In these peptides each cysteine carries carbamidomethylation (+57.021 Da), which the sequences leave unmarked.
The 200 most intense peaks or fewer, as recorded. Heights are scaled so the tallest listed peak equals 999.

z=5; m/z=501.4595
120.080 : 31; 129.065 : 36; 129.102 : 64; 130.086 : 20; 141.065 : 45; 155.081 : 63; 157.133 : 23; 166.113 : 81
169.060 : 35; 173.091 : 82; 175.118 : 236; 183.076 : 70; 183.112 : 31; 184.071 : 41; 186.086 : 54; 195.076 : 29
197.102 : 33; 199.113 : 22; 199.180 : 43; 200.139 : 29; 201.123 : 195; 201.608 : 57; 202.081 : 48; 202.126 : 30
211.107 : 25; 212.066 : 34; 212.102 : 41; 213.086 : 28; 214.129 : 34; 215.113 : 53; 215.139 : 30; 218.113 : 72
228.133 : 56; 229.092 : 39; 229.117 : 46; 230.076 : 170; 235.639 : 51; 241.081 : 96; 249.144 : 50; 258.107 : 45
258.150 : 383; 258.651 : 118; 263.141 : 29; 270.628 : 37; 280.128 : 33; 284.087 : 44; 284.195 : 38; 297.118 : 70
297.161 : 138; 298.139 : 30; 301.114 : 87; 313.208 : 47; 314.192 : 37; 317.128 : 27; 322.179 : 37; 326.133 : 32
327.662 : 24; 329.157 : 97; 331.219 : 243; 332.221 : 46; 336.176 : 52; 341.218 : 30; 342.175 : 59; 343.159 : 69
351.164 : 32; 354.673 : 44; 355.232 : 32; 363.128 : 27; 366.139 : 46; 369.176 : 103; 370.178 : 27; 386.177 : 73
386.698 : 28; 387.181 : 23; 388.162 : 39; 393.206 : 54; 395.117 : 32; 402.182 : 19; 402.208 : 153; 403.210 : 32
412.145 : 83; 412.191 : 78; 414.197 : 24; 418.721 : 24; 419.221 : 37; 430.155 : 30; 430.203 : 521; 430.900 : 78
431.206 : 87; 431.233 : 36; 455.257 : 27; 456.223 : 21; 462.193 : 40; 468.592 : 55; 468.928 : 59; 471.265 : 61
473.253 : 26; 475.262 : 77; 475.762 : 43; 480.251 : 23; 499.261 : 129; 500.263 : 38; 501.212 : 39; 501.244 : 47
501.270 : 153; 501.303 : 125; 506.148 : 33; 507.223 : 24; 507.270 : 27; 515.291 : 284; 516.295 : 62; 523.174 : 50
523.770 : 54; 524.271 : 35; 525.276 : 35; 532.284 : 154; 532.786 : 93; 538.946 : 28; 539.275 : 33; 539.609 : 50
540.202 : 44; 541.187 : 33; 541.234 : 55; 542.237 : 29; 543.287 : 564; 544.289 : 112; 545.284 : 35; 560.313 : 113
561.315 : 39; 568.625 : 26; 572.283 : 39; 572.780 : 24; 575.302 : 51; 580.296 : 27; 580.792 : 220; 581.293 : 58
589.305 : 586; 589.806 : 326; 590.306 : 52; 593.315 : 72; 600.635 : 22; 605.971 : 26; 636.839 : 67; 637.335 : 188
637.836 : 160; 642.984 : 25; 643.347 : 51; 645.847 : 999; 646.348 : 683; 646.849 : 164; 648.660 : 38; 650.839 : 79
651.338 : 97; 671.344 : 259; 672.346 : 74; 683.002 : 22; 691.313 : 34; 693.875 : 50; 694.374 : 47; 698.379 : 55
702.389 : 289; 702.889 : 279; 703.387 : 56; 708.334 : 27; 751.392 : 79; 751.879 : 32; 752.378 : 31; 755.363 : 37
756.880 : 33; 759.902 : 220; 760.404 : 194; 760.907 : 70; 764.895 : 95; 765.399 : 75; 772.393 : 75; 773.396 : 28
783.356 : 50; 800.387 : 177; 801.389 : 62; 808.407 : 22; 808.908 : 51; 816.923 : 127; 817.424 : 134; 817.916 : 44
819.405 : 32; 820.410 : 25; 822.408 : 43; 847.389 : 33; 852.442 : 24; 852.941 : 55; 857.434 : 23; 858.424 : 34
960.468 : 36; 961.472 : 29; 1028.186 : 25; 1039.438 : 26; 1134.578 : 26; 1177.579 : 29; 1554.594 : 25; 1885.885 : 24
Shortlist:
1. GRDTLQEANDILNNLKDFDRR [almost certain]
Elemental formula: C104H171N35O37; Organism: Homo sapiens; Order taken from the database: G1-R2, F18-D19
Assignments: 120.080 [immonium F], 166.113 [y2 2+], 175.118 [y1], 186.086 [internal AN], 197.102 [b2-NH3], 200.139 [internal LN-CO], 201.123 [internal DI-CO], 202.081 [internal ND-CO], 202.126 [internal DI-CO isotope], 214.129 [b2], 215.113 [y3-NH3 2+], 215.139 [internal TL], 228.133 [internal LN], 229.092 [internal NN], 229.117 [internal DI], 230.076 [internal ND], 258.107 [internal QE], 263.141 [b5-H2O 2+], 297.161 [y4 2+], 301.114 [internal AND], 313.208 [y2-H2O], 314.192 [y2-NH3], 327.662 [b6-NH3 2+], 329.157 [b3], 331.219 [y2], 332.221 [y2 isotope], 336.176 [b6 2+], 341.218 [internal ILN], 342.175 [internal LNN], 343.159 [internal NDI], 354.673 [y5 2+], 393.206 [y9 3+], 402.208 [a4], 403.210 [a4 isotope], 412.191 [b4-H2O], 414.197 [internal ANDI], 418.721 [y6 2+], 430.155 [internal EAND], 430.203 [b4], 430.900 [y10 3+], 431.206 [b4 isotope], 431.233 [y10 3+ isotope], 455.257 [internal ILNN], 468.592 [y11 3+], 468.928 [y11 3+ isotope], 475.262 [y7 2+], 475.762 [y7 2+ isotope], 515.291 [a5], 516.295 [a5 isotope], 523.770 [y8-NH3 2+], 524.271 [y8-NH3 2+ isotope], 525.276 [b5-H2O], 532.284 [y8 2+], 532.786 [y8 2+ isotope], 543.287 [b5], 544.289 [b5 isotope], 568.625 [y14 3+], 575.302 [y4-H2O], 580.296 [y9-H2O 2+], 580.792 [y9-NH3 2+], 581.293 [y9-NH3 2+ isotope], 589.305 [y9 2+], 589.806 [y9 2+ isotope], 590.306 [y9 2+ 2nd isotope], 593.315 [y4], 636.839 [y10-H2O 2+], 637.335 [y10-NH3 2+], 637.836 [y10-NH3 2+ isotope], 643.347 [a6], 645.847 [y10 2+], 646.348 [y10 2+ isotope], 646.849 [y10 2+ 2nd isotope], 671.344 [b6], 672.346 [b6 isotope], 691.313 [y5-NH3], 693.875 [y11-NH3 2+], 694.374 [y11-NH3 2+ isotope], 702.389 [y11 2+], 702.889 [y11 2+ isotope], 703.387 [y11 2+ 2nd isotope], 708.334 [y5], 751.392 [y12-NH3 2+], 759.902 [y12 2+], 760.404 [y12 2+ isotope], 760.907 [y12 2+ 2nd isotope], 772.393 [a7], 773.396 [a7 isotope], 783.356 [b7-NH3], 800.387 [b7], 801.389 [b7 isotope], 808.407 [y13-NH3 2+], 816.923 [y13 2+], 817.424 [y13 2+ isotope], 819.405 [y6-NH3], 820.410 [y6-NH3 isotope], 852.442 [y14 2+]

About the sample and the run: Taxon: Homo sapiens. Experimental condition: clinical group: histologically normal; time: fetal; material: testis; extract: basic reversed-phase peptide fractionation; method: basic reversed-phase fractionation, LTQ Orbitrap Elite; fraction: 27. Enzyme: trypsin. The fragments were produced by HCD.